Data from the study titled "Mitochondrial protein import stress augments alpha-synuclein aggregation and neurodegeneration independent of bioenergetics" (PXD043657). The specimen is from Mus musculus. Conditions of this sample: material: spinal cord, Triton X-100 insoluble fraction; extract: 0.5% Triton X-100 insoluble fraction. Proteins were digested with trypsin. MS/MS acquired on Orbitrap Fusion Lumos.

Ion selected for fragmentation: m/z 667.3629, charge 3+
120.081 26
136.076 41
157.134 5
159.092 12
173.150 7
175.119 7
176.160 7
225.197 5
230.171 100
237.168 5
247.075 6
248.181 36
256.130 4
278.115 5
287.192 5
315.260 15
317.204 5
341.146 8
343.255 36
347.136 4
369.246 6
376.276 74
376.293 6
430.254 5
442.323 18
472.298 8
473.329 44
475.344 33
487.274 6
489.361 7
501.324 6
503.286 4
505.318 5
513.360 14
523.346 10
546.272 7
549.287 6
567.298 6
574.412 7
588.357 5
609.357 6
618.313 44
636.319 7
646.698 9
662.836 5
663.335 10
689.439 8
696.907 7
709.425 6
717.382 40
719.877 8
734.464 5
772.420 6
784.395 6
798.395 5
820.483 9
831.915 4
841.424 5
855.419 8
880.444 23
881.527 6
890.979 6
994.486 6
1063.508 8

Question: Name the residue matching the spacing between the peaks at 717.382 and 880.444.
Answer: The spacing comes out at 163.062. That corresponds to tyrosine (Y), residue mass 163.063.

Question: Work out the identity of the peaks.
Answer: 376.276 -> y1, 475.344 -> y2, 574.412 -> y3, 689.439 -> y4, 820.483 -> y5, 343.255 -> b1, 503.286 -> b2, 618.313 -> b3, 717.382 -> b4, 880.444 -> b5, 994.486 -> b6, 1063.508 -> b7-H2O, 315.260 -> a1, 247.075 -> internal MD, 278.115 -> internal YN, 136.076 -> imm. Y, 230.171 -> tag ion

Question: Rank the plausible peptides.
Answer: (tmt)-IC(cam)DVYNSVMDVVK(tmt) [99%]

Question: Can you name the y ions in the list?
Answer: y1, y2, y3, y4 and y5.

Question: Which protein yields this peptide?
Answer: FACT complex subunit SPT16 (Supt16h, Q920B9), residues 322 to 334; it is shared, with other genes numbering 1.

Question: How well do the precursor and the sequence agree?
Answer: +7.2 ppm, based on a calculated m/z of 667.3581.

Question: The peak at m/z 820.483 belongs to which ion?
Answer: m/z 820.483 is assigned as y5, that is, the last 5 residues (MDVVK), charge 1+.